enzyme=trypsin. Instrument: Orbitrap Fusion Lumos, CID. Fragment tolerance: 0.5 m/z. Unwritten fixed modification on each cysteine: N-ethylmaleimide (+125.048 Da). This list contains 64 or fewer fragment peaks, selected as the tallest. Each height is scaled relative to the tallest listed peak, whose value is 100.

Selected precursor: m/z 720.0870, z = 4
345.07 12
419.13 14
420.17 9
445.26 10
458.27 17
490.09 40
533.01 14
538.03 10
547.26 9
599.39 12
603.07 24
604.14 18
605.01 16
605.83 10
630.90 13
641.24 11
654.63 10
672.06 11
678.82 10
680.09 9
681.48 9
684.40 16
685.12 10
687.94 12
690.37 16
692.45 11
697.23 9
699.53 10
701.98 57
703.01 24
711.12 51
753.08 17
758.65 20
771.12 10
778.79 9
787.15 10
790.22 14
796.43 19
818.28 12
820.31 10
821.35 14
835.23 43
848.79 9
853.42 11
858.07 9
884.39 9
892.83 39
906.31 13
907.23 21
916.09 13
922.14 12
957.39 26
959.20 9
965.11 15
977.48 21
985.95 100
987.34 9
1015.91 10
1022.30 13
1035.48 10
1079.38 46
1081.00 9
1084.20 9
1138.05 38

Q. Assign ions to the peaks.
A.
* 419.13 = y3 +LMR
* 490.09 = y4 +A
* 603.07 = y5 +I
* 835.23 = y14 2+
* 892.83 = y15 2+ +D
* 957.39 = y16 2+ +E
* 985.95 = y17 2+ +G
* 1035.48 = y18 2+ +V
* 1079.38 = y19 2+ +S
* 907.23 = b10
* 547.26 = b12 2+ +GE
* 1015.91 = b20 2+
* 1138.05 = b22 2+ +ED
* 790.22 = b9-H2O

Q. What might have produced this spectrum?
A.
#1 IGATHAGISVGEDGASHQCNEDIALMR [99%]